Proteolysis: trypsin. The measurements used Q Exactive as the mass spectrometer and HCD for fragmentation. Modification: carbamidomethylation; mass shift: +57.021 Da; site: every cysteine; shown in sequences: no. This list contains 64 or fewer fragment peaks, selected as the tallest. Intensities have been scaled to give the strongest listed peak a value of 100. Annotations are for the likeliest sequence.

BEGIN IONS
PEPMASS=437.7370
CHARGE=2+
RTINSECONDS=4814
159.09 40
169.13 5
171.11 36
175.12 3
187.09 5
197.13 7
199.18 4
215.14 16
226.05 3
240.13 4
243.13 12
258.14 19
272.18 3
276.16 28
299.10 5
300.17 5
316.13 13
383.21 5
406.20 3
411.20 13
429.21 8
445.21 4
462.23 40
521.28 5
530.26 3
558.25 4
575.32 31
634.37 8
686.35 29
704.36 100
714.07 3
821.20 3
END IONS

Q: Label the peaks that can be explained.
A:
159.09,imm(W)
171.11,b2+
215.14,int(IE-CO)
243.13,int(IE)
258.14,y2-H2O+
272.18,int(LW-CO)
276.16,y2+
300.17,int(LW)
316.13,int(WE)
411.20,int(ELW-H2O)
429.21,int(ELW)
445.21,y3-NH3+
462.23,y3+
558.25,int(ELWE)
575.32,y4+
686.35,y5-H2O+
704.36,y5+

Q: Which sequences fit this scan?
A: GIELWEK
Match probability: 99%

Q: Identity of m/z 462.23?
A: mz=462.23; ion=y3+; description=the last 3 residues (WEK), charge 1+

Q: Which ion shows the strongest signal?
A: The peak at m/z 704.36 is assigned to y5+, which represents the last 5 residues (ELWEK), charge 1+.

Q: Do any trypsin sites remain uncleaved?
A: None present.

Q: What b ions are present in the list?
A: b2.